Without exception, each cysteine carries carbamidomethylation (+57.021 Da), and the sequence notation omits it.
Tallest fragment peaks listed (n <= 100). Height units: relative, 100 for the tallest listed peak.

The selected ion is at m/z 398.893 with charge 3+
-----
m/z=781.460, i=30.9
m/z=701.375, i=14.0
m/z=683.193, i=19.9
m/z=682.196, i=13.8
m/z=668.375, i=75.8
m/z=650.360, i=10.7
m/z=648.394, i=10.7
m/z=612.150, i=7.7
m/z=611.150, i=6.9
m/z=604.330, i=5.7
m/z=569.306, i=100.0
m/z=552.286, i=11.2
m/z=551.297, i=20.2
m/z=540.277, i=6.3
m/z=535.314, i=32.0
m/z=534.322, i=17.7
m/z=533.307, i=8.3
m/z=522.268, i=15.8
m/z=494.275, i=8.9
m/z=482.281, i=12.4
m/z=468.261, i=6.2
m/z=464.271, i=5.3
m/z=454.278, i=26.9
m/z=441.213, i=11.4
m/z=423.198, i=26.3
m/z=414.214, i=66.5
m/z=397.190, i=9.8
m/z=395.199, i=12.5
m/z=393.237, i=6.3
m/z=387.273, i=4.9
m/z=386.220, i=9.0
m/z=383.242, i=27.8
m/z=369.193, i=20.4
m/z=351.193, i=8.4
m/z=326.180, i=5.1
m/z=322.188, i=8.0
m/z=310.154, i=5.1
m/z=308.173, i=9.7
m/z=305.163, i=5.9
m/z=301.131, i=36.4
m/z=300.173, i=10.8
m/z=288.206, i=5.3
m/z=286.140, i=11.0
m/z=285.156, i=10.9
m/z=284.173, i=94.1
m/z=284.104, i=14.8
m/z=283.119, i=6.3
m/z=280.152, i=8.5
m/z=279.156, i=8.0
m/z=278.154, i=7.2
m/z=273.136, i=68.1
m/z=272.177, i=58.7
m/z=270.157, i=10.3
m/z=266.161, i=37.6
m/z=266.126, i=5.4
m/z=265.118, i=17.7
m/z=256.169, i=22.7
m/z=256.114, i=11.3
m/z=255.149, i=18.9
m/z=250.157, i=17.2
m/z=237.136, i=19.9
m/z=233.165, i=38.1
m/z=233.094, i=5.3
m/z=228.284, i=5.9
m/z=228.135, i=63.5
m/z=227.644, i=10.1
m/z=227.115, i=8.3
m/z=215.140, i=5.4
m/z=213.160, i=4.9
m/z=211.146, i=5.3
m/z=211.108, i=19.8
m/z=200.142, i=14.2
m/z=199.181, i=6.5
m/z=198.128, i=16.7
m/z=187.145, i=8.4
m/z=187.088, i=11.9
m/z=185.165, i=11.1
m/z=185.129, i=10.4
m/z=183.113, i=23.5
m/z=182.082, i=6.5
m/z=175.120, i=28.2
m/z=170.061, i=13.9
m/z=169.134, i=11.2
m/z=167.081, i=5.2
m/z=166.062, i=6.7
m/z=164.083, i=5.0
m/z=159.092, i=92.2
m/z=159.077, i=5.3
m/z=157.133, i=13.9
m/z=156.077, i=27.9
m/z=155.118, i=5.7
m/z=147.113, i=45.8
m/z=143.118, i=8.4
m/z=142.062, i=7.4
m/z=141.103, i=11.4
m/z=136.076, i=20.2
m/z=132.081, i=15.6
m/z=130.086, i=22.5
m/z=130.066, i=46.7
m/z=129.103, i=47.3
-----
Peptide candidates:
1. INWIVN(+0.98)AVHK [99%]
PTMs: deamidation on N6
Molecular formula: C56H87N15O14
Explained intensity: 45%
Backbone bonds with an ion: 8 of 9
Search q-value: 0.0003
Protein's organism: Bombyx mori
Order not shown by the fragments: I1-N2
Interpreted peaks: y5 569.306 | y2 284.173 | imm W 159.092 | y6 668.375 | b3 414.214 | b2 228.135 | y1-H2O 129.103 | y1 147.113 | y2-H2O 266.161 | y7 781.460 | y3 383.242 | y4 454.278 | internal-N(+0.98)AVH 423.198 | y1-NH3 130.086 | b2-NH3 211.108 | a2 200.142 | internal-VN(+0.98)A 286.140 | y5++ 285.156 | y4++ 227.644 | b3-NH3 397.190 | internal-AVH 308.173 | a3 386.220 | y6-NH3++ 326.180

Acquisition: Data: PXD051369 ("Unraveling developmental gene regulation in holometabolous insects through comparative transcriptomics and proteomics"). The analysed material came from Bombyx mori. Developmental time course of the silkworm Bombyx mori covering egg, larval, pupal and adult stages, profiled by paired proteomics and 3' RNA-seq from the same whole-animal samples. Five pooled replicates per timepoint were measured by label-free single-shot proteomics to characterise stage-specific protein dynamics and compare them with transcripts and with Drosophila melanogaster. The sample: material: whole animal; time: pupa, day 3 post-pupation; stage: pupa. The sample was digested using trypsin. Acquired on Orbitrap Exploris 480 with HCD.